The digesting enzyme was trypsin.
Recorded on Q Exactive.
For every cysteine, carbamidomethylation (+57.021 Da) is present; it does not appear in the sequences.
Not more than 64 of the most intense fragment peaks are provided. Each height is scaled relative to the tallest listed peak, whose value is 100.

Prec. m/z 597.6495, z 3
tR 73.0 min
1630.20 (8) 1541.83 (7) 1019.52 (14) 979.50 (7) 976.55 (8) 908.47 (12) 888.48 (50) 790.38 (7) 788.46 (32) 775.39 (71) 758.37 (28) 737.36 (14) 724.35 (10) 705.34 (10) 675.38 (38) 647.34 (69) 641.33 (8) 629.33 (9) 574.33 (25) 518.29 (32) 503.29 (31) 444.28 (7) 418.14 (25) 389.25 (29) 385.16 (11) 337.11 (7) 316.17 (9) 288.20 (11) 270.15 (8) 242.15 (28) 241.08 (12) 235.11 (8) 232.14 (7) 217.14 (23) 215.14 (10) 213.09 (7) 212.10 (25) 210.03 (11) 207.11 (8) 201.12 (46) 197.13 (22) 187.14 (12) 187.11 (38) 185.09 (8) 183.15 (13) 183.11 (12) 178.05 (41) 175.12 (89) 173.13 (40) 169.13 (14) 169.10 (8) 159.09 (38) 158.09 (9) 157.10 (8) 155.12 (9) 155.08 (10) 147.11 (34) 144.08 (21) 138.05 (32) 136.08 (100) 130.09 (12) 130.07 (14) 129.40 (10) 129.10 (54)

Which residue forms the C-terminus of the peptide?
Arginine, R.

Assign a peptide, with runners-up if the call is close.
LSSAQTALMLQEETIR
Match confidence: 99%

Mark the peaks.
158.09 -> y1-NH3; 173.13 -> a2; 175.12 -> y1; 183.11 -> b2-H2O; 201.12 -> b2; 270.15 -> b3-H2O; 288.20 -> y2; 316.17 -> int. ALM; 389.25 -> y3; 518.29 -> y4; 629.33 -> y5-H2O; 641.33 -> b7-H2O; 647.34 -> y5; 758.37 -> y6-NH3; 775.39 -> y6; 888.48 -> y7; 1019.52 -> y8

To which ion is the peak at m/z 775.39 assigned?
The identity of the m/z 775.39 peak is y6: the last 6 residues (QEETIR), charge 1+.

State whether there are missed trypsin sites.
Zero.